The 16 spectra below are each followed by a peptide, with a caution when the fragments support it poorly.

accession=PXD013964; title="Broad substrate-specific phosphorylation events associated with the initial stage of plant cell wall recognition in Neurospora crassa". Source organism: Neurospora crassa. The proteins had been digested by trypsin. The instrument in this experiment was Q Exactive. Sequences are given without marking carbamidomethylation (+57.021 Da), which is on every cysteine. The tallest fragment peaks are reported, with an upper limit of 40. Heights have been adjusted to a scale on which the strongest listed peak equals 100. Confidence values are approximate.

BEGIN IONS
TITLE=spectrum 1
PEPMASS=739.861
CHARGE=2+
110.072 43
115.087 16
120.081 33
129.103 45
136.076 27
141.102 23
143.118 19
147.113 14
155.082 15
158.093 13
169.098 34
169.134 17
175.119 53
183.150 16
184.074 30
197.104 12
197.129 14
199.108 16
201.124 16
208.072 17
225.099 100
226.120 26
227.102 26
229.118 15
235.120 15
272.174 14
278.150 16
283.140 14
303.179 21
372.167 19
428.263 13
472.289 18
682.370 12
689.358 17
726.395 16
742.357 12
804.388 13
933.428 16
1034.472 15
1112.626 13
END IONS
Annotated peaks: 175.119 y1, 428.263 y4, 225.099 b2, 372.167 b3, 158.093 y1-NH3, 726.395 y8-H3PO4, 197.104 a2, 226.120 int. APG, 110.072 immonium H, 120.081 immonium F
Peptide call: SHFGLLGTS(+79.97)APGVR
Estimated probability: 55%
Alternatives: SHFGLLGT(+79.97)SAPGVR - 35%

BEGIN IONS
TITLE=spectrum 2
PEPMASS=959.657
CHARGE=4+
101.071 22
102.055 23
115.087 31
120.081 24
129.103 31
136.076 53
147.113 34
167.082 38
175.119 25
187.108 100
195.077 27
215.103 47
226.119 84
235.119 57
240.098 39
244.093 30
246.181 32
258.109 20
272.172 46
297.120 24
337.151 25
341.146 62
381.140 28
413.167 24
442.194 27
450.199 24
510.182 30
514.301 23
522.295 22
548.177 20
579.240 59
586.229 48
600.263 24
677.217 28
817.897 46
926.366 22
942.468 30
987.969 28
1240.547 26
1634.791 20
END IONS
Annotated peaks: 147.113 y1, 246.181 y2, 522.295 y4, 942.468 y7, 1634.791 y14, 817.897 y14++, 987.969 y17++, 215.103 b2, 600.263 b6, 129.103 y1-H2O, 187.108 a2, 226.119 int. GAP, 341.146 int. DPQ, 413.167 int. PGEE, 548.177 int. PS(+79.97)PGE, 586.229 int. PQMND, 677.217 int. PS(+79.97)PGEE, 101.071 immonium Q, 102.055 immonium E, 120.081 immonium F, 136.076 immonium Y
Peptide call: DVEQGAPS(+79.97)PGEEPQMNDPQDPHSSGLNQYEFEVK
Estimated probability: 60%

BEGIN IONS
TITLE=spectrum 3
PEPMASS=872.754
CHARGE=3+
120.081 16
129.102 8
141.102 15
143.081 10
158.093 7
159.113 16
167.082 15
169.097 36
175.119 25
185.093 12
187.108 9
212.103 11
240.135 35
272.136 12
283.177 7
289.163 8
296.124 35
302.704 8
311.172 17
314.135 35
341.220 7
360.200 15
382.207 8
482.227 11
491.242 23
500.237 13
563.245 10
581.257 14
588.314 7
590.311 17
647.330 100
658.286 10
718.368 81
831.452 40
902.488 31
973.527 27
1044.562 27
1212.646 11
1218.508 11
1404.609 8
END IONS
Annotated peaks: 175.119 y1, 289.163 y2, 360.200 y3, 491.242 y4, 590.311 y5, 647.330 y6, 718.368 y7, 831.452 y8, 902.488 y9, 973.527 y10, 1044.562 y11, 1212.646 y13, 187.108 b2, 500.237 b5, 1404.609 b14, 158.093 y1-NH3, 272.136 y2-NH3, 169.097 b2-H2O, 482.227 b5-H2O, 159.113 a2, 143.081 int. AA, 167.082 int. PS-H2O, 185.093 int. PS, 212.103 int. NP, 240.135 int. PAA, 296.124 int. PSE-H2O, 311.172 int. PAAA, 314.135 int. PSE, 341.220 int. IAGV, 382.207 int. PAAAA
Peptide call: SVPSEPST(+79.97)PVAASNPAAAAIAGVMANR
Estimated probability: 50%
Alternatives: SVPSEPSTPVAAS(+79.97)NPAAAAIAGVMANR - 20%; SVPSEPS(+79.97)TPVAASNPAAAAIAGVMANR - 20%

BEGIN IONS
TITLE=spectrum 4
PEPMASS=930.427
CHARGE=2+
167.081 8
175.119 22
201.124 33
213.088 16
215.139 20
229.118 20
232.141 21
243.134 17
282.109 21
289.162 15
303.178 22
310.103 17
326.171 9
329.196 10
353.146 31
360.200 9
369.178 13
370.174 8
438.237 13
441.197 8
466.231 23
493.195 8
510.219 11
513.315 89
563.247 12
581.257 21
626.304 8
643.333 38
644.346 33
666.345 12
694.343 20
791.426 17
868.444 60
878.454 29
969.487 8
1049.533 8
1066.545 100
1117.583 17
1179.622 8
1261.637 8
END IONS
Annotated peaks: 175.119 y1, 232.141 y2, 303.178 y3, 513.315 y5, 791.426 y7, 878.454 y8, 243.134 b2, 1117.583 y11-H3PO4, 1261.637 y13-H3PO4, 215.139 a2
Peptide call: LESNGGSGS(+79.97)LSFMPIAGR
Estimated probability: 85%
Alternatives: LESNGGS(+79.97)GSLSFMPIAGR - 5%

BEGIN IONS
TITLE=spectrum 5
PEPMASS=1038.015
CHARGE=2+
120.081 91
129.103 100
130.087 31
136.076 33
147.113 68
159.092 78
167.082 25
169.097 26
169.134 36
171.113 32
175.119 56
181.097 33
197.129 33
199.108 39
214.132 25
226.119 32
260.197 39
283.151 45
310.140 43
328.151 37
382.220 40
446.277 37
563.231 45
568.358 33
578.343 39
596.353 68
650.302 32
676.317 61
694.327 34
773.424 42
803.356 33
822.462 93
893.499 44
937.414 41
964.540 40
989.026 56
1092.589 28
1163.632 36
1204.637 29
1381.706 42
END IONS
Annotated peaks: 147.113 y1, 260.197 y2, 446.277 y3, 773.424 y6, 1381.706 y12, 214.132 b2, 694.327 b6, 129.103 y1-H2O, 130.087 y1-NH3, 283.151 b3-H3PO4, 382.220 b4-H3PO4, 563.231 b5-H2O, 596.353 b6-H3PO4, 676.317 b6-H2O, 1204.637 b12-H3PO4, 989.026 precursor-H3PO4++, 171.113 int. PT-CO, 181.097 int. PT-H2O, 199.108 int. PT, 310.140 int. EPT-H2O, 328.151 int. EPT, 159.092 immonium W
Peptide call: RGS(+79.97)VTLPPGVEEPTEWLK
Estimated probability: 90%

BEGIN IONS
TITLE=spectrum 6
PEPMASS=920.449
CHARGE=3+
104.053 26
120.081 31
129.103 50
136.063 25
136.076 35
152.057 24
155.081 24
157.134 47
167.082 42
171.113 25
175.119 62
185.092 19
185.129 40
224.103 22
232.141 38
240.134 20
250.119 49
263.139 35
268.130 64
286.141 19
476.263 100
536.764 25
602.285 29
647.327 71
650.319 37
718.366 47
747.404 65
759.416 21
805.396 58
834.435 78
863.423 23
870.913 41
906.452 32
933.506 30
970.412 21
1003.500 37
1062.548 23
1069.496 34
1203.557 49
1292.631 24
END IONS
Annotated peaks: 175.119 y1, 747.404 y7, 834.435 y8, 933.506 y9, 1062.548 y10, 1292.631 y12, 970.412 b10, 1069.496 b11, 268.130 int. PST-H2O, 286.141 int. PST
Peptide call: KTTSS(+79.97)TAAAAVPSTITEEVSPSTSVTR
Estimated probability: 25%
Alternatives: KTTS(+79.97)STAAAAVPSTITEEVSPSTSVTR - 25%; KTT(+79.97)SSTAAAAVPSTITEEVSPSTSVTR - 15%; KTTSST(+79.97)AAAAVPSTITEEVSPSTSVTR - 15%

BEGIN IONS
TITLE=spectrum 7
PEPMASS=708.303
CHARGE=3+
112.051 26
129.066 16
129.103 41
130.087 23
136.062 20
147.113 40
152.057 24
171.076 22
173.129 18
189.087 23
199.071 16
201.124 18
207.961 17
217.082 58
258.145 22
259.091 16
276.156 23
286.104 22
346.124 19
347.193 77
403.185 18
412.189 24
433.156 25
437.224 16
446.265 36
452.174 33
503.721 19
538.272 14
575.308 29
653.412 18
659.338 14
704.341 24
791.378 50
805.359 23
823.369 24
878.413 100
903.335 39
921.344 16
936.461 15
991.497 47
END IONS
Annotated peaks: 147.113 y1, 276.156 y2, 347.193 y3, 446.265 y4, 575.308 y5, 704.341 y6, 791.378 y7, 878.413 y8, 991.497 y9, 217.082 b2, 129.103 y1-H2O, 130.087 y1-NH3, 258.145 y2-H2O, 199.071 b2-H2O, 286.104 b3-H3PO4, 921.344 b8-H3PO4, 189.087 a2, 173.129 int. LS-CO, 201.124 int. LS, 259.091 int. EE, 346.124 int. SEE, 433.156 int. SSEE
Peptide call: TDS(+79.97)PRNS(+79.97)TILSSEEVAEK
Estimated probability: 70%
Alternatives: TDS(+79.97)PRNST(+79.97)ILSSEEVAEK - 20%

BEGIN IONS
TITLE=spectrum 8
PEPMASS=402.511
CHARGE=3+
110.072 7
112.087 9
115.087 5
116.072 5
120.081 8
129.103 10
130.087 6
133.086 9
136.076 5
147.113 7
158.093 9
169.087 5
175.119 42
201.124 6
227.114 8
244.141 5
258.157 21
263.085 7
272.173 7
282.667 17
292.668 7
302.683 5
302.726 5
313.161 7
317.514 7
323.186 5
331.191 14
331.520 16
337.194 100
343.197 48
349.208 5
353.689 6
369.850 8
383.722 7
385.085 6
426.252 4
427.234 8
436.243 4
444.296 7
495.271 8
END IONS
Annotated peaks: 175.119 y1, 258.157 y4++, 244.141 b2, 158.093 y1-NH3, 292.668 y5-H3PO4++, 349.208 y6-H3PO4++, 227.114 b2-NH3, 313.161 b3-H3PO4, 426.252 b4-H3PO4, 369.850 precursor-H3PO4+++, 112.087 immonium R-NH3
Peptide call: SRS(+79.97)IS(+79.97)PSRR
Estimated probability: 95%

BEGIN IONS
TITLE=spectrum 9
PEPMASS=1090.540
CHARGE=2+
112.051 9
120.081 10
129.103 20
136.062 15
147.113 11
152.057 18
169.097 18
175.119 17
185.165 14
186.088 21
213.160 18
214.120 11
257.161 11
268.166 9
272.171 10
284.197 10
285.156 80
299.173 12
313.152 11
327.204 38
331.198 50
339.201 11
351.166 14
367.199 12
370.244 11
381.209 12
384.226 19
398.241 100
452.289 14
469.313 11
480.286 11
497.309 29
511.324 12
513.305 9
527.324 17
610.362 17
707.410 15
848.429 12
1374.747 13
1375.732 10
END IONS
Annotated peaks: 147.113 y1, 331.198 y3, 527.324 y5, 213.160 b2, 327.204 b3, 398.241 b4, 497.309 b5, 129.103 y1-H2O, 610.362 y6-H3PO4, 480.286 b5-NH3, 185.165 a2, 370.244 a4, 469.313 a5, 169.097 int. PA, 186.088 int. NA, 214.120 int. VN, 268.166 int. PAV, 284.197 int. AVL, 285.156 int. VNA, 384.226 int. VNAV
Peptide call: IVNAVLPAVGGS(+79.97)VTNT(+79.97)PVPSK
Estimated probability: 65%
Alternatives: IVNAVLPAVGGSVT(+79.97)NT(+79.97)PVPSK - 20%

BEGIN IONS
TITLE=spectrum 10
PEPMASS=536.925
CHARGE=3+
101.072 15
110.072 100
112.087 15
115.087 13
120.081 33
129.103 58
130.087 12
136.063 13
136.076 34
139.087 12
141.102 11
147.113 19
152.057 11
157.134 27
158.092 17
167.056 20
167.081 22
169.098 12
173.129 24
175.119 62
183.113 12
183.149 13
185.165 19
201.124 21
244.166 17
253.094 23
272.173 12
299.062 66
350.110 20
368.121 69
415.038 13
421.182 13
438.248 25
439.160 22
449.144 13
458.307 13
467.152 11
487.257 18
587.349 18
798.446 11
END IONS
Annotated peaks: 175.119 y1, 158.092 y1-NH3, 101.072 immonium Q, 112.087 immonium R-NH3
Peptide call: KVDIQSLS(+79.97)PEEQR
Estimated probability: 45%
Alternatives: KVDIQS(+79.97)LSPEEQR - 10%

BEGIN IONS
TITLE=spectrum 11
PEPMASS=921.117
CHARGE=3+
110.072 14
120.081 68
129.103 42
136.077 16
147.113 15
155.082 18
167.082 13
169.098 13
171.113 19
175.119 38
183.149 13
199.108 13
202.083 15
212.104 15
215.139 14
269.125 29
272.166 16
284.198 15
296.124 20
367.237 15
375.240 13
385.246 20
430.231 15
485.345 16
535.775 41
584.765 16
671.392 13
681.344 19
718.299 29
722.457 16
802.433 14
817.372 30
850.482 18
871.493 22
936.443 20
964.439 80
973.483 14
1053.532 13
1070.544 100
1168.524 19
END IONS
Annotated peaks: 175.119 y1, 375.240 y3, 1168.524 y10, 584.765 y10++, 171.113 b2, 284.198 b3, 385.246 b4, 671.392 y6-H3PO4, 802.433 y7-H3PO4, 973.483 y9-H3PO4, 1070.544 y10-H3PO4, 535.775 y10-H3PO4++, 367.237 b4-H2O, 269.125 int. PGN
Peptide call: LGLTPNTNSPGNISNLPGNMS(+79.97)NLSLR
Estimated probability: 85%

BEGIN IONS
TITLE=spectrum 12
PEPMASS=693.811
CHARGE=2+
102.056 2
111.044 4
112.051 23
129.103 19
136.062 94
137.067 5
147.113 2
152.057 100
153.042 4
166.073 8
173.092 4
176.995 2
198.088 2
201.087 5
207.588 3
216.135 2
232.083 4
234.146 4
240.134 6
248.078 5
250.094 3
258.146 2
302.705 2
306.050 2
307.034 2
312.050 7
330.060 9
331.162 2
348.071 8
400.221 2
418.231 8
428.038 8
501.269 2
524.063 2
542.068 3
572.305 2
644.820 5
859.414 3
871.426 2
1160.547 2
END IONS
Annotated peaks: 147.113 y1, 234.146 y2, 418.231 y4, 216.135 b2, 331.162 b3, 129.103 y1-H2O, 400.221 y4-H2O, 501.269 y5-H3PO4, 572.305 y6-H3PO4, 859.414 y9-H3PO4, 1160.547 y12-H3PO4, 871.426 b9-H3PO4, 644.820 precursor-H3PO4++, 102.056 immonium E
Peptide call: KSDVSEAAT(+79.97)PSSK
Estimated probability: 85%

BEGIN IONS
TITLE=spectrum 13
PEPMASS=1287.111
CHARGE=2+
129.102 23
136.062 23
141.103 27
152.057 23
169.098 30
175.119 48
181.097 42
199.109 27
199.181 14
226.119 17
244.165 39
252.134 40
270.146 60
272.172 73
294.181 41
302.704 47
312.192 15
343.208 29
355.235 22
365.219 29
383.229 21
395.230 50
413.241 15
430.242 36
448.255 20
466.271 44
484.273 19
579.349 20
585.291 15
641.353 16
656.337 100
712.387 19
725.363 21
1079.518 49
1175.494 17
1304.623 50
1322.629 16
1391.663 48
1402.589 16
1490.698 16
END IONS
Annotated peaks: 175.119 y1, 272.172 y2, 343.208 y3, 430.242 y4, 656.337 y6, 1402.589 y12, 169.098 b2, 270.146 b3, 383.229 b4, 484.273 b5, 712.387 b7, 725.363 y7-H3PO4, 1079.518 y10-H3PO4, 1304.623 y12-H3PO4, 1391.663 y13-H3PO4, 252.134 b3-H2O, 365.219 b4-H2O, 466.271 b5-H2O, 579.349 b6-H2O, 141.103 a2, 355.235 a4, 181.097 int. PT-H2O, 199.109 int. PT, 226.119 int. PQ, 294.181 int. PTI-H2O, 312.192 int. PTI, 413.241 int. PTIT, 641.353 int. PTITID
Peptide call: APTITIDTTAVSPQPQES(+79.97)PESAPR
Estimated probability: 99%

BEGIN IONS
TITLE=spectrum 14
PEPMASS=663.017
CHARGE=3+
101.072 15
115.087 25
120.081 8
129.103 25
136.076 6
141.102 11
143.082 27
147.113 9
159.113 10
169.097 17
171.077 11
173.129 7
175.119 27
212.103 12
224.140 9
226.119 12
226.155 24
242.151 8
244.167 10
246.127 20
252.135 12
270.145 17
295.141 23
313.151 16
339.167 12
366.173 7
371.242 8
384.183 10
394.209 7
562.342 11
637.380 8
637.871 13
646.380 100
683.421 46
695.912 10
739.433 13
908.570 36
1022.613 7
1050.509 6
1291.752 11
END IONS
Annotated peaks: 175.119 y1, 371.242 y3, 683.421 y6, 908.570 y8, 1022.613 y9, 1291.752 y12, 646.380 y12++, 695.912 y13++, 739.433 y14++, 143.082 b2, 637.380 y12-H2O++, 637.871 y12-NH3++, 212.103 b3-H3PO4, 313.151 b4-H3PO4, 115.087 a2, 141.102 int. PA-CO, 169.097 int. PA, 226.155 int. PK, 252.135 int. PAT-H2O, 270.145 int. PAT
Peptide call: AAS(+79.97)TVSVPATNPKPSKPVR
Estimated probability: 80%
Alternatives: AAST(+79.97)VSVPATNPKPSKPVR - 15%

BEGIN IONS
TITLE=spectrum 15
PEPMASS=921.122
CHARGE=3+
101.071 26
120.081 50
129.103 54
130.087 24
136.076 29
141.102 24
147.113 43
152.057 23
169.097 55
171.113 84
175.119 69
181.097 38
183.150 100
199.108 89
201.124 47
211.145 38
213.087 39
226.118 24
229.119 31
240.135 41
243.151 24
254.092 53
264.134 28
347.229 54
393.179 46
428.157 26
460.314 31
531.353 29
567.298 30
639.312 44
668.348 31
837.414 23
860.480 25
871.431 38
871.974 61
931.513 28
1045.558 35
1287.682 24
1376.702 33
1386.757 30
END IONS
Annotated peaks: 147.113 y1, 347.229 y3, 460.314 y4, 531.353 y5, 860.480 y8, 931.513 y9, 1045.558 y10, 1287.682 y12, 1386.757 y13, 129.103 y1-H2O, 130.087 y1-NH3, 213.087 b2-H3PO4, 1376.702 b15-H3PO4, 240.135 int. PAA
Peptide call: (+42.01)-ST(+79.97)PTPAASGTATPIVELNAEEAALSLK
Estimated probability: 40%
Alternatives: (+42.01)-S(+79.97)TPTPAASGTATPIVELNAEEAALSLK - 20%; (+42.01)-STPT(+79.97)PAASGTATPIVELNAEEAALSLK - 15%; (+42.01)-STPTPAASGTAT(+79.97)PIVELNAEEAALSLK - 10%

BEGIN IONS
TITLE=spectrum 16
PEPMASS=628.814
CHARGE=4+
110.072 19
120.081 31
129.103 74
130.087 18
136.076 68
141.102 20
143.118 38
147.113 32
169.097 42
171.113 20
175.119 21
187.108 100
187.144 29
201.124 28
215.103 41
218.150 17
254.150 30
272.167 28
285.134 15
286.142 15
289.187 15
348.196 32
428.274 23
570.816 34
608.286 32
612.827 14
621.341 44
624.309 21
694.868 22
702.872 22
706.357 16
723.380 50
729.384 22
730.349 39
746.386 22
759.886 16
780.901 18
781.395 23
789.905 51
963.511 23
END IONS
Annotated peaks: 175.119 y1, 428.274 y3, 570.816 y10++, 621.341 y11++, 702.872 y12++, 746.386 y13++, 789.905 y14++, 612.827 y11-NH3++, 780.901 y14-H2O++, 781.395 y14-NH3++, 723.380 b8-H3PO4, 624.309 precursor-H2O++++, 136.076 immonium Y
Peptide call: KTNGPGS(+79.97)VISSYTATTARPDRPR
Estimated probability: 50%
Alternatives: KT(+79.97)NGPGSVISSYTATTARPDRPR - 35%